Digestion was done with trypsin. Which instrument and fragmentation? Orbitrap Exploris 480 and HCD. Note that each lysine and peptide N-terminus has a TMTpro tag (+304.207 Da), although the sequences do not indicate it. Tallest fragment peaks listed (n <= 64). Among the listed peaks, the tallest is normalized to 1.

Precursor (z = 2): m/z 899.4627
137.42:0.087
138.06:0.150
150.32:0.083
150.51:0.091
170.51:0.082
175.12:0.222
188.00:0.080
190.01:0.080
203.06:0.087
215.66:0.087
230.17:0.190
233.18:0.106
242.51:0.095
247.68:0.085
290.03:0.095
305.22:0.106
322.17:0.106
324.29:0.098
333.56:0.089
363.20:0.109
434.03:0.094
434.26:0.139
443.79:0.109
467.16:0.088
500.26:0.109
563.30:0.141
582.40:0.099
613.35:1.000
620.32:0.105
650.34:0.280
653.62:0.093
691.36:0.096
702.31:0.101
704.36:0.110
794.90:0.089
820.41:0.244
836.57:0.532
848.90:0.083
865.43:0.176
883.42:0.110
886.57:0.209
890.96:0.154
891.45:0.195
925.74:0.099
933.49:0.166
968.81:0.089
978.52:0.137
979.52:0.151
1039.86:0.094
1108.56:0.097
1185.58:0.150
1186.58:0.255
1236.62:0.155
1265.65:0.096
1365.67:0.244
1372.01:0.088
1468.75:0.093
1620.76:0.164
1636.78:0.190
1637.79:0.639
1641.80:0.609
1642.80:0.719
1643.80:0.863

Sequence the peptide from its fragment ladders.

The neutral mass is 1796.911 Da for the 2+ precursor at m/z 899.4627.

In the y series, reading runs from the C-terminus and begins at water plus a proton (19.018):
y1 175.12: +156.10 = R
y3 363.20: +188.08 = perhaps G + M, or S + T (order unknown)
y4 500.26: +137.06 = H
y5 613.35: +113.09 = L/I
y7 865.43: +252.08 = perhaps D + H (order unknown)
y8 978.52: +113.09 = L/I
Interval from the last y ion to the full peptide (MH+): 819.40 = an unresolved gap

The b series goes from the N-terminus, and its starting value is a proton (1.007):
b1 434.26: +433.25 = E with the terminal +304.21
b2 563.30: +129.04 = E
b3 691.36: +128.06 = Q
b4 820.41: +129.05 = E
b5 933.49: +113.08 = L/I
b7 1185.58: +252.09 = perhaps D + H (order unknown)

Putting the steps together: EEQEL<gap 252.09>LH<gap 188.08>R. This is not a full sequence. I and L are not distinguished.

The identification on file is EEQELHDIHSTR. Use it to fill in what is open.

- HD: calculated 252.086, observed 252.09
- ST: calculated 188.080, observed 188.08
The whole peptide comes to 1796.898 Da, against 1796.911 measured.

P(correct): 99%
Assigned peaks:
175.12,y1+
305.22,tag ion
363.20,y3+
434.26,b1+
500.26,y4+
563.30,b2+
613.35,y5+
691.36,b3+
820.41,b4+
865.43,y7+
933.49,b5+
978.52,y8+
979.52,y8+ 13C
1185.58,b7+